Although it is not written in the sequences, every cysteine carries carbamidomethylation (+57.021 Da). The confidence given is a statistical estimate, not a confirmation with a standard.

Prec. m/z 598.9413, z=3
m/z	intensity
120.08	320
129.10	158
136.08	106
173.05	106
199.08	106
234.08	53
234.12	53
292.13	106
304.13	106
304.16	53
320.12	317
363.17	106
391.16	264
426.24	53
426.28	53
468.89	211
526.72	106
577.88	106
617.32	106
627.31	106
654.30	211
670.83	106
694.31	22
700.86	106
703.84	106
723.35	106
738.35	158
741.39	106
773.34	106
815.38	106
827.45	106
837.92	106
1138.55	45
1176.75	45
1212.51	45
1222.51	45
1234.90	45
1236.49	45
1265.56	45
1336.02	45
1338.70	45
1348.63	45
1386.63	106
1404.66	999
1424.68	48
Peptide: DGFAPISEVM(ox)DGRNDR (90%)
PTMs: oxidation on M10 | Molecular formula: C73H115N23O28S | Share of listed intensity explained: 51% | Neutral mass: 1793.802 Da | Order not shown by the fragments: D1-G2, I6-D11, G12-R16
Fragment ions:
ion	m/z
imm F	120.08
b2	173.05
a3	292.13
b3	320.12
b4	391.16
y5	617.32
y11++	654.30
y12-NH3++	694.31
y13++	738.35
y7-CH4SO	815.38
y12-H2O	1386.63
y12	1404.66

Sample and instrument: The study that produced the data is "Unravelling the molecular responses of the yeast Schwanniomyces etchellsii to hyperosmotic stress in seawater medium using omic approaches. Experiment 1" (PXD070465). Conditions of this sample: organism: Schwanniomyces etchellsii; strain: CECT 11406; material: yeast cells. Digestion enzyme: trypsin. The instrument in this experiment was TripleTOF 6600+.